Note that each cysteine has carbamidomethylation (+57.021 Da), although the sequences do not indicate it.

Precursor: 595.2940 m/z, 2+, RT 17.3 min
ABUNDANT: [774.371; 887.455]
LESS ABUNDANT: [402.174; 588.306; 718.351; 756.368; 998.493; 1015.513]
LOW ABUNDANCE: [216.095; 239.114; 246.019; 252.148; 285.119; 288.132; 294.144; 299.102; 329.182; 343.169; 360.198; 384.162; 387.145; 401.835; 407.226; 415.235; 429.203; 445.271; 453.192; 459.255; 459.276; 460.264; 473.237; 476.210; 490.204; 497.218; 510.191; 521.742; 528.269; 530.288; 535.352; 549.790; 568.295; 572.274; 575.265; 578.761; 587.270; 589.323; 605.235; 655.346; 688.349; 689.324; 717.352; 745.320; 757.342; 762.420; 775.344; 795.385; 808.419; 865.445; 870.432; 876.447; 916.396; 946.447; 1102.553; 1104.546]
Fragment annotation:
y7: 774.371
y8: 887.455
y9-NH3: 998.493
y5: 588.306
y9: 1015.513
y7-H2O: 756.368
y3: 360.198
y3-NH3: 343.169
y6: 717.352
b3-H2O: 285.119
int SQ: 216.095
y8-NH3: 870.432
b5: 473.237
y7-NH3: 757.342
y10: 1102.553
int SQL: 329.182
Match: SSQLGEEVNAR (confidence 0.99)
Formula: C47H80N16O20 | Theoretical neutral mass: 1188.5735 Da | Bond coverage: 7 of 10 | Source protein: Apolipoprotein A-I-like (LOC113059710, A0A6P6LHG7) | Observed mass: 1188.573 Da

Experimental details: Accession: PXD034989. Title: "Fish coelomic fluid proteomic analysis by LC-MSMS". Digest: trypsin. Data were collected on timsTOF Pro.